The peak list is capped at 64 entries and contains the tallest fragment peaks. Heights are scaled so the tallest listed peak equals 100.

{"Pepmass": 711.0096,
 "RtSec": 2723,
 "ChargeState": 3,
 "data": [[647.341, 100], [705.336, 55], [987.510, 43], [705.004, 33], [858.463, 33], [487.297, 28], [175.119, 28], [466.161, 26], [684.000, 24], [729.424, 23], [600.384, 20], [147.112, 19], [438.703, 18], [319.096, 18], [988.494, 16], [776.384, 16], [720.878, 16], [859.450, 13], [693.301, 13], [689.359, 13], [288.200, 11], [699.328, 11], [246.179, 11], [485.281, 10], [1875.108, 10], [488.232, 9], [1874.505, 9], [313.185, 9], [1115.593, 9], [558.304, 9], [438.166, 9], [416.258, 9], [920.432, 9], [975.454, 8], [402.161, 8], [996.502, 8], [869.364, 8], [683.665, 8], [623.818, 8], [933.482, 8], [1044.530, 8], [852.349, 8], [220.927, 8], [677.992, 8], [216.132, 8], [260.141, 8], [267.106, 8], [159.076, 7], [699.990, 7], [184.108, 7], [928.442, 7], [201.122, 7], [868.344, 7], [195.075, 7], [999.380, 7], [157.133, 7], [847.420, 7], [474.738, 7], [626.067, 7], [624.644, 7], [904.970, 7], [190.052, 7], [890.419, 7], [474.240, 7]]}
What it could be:
1) QM[Oxidation]HETLEMKEEEIAQLR, tentative, 55%
2) QMHETLEM[Oxidation]KEEEIAQLR, tentative, 45%
The site of the modification is ambiguous.
From protein: Golgin subfamily A member 4 (GOLGA4, Q13439)
Position in protein: 372-388
Taxon: Homo sapiens
Peak assignments, assuming the first: 175.12 (y1), 288.20 (y2), 313.19 (int. IAQ), 416.26 (y3), 487.30 (y4), 558.30 (y9^2), 600.38 (y5), 623.82 (y10^2), 693.30 (b11-17^2), 705.00 (precursor-18^3), 705.34 (precursor-17^3), 729.42 (y6), 858.46 (y7), 868.34 (b7-17), 987.51 (y8), 999.38 (b8-17), 1115.59 (y9)

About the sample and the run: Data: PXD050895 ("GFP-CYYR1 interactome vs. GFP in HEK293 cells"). Taxonomy: Homo sapiens. Sample conditions: strain: HEK293; material: cell lysate; extract: GFP-Trap affinity pull-down. Protease used: trypsin. Instrument: Q Exactive HF-X; fragmentation: HCD.